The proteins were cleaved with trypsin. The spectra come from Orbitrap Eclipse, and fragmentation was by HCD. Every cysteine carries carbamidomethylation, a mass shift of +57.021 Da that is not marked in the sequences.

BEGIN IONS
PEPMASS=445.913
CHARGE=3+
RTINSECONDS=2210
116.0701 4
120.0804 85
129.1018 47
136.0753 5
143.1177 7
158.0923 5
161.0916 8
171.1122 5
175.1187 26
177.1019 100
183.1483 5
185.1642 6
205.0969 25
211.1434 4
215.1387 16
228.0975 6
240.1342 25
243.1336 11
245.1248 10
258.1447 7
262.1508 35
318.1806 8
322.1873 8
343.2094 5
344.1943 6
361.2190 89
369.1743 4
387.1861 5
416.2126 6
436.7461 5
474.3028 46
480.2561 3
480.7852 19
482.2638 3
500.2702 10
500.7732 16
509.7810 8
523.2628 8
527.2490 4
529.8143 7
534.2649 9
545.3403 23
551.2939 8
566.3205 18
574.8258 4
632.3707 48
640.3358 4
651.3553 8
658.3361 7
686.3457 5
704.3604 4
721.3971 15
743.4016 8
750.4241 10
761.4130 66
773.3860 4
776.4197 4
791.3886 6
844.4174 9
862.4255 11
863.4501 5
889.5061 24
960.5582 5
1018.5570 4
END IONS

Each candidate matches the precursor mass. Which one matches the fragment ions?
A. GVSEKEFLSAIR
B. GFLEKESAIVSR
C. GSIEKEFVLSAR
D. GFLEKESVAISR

B (GFLEKESAIVSR). b and y ions matched to peaks: 1 for A, 16 for B, 5 for C and 13 for D.

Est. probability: 99%
Ion assignments: y1 (175.1187), y2 (262.1508), y3 (361.2190), y4 (474.3028), y5 (545.3403), y6 (632.3707), y7 (761.4130), y8 (889.5061), y9 (1018.5570), y9^2 (509.7810), y10^2 (566.3205), b2 (205.0969), b3 (318.1806), b6 (704.3604), b7 (791.3886), b8 (862.4255), y1-NH3 (158.0923), y2-NH3 (245.1248), y3-H2O (343.2094), y3-NH3 (344.1943), y7-H2O (743.4016), y8-NH3^2 (436.7461), y9-H2O^2 (500.7732), b6-H2O (686.3457), b7-H2O (773.3860), b8-H2O (844.4174), a2 (177.1019), int(LE-CO) (215.1387), int(EK-H2O) (240.1342), int(LE) (243.1336), int(EK) (258.1447), int(EKE-H2O) (369.1743), int(EKE) (387.1861), int(KESA) (416.2126), int(LEKE) (500.2702), Imm-F (120.0804)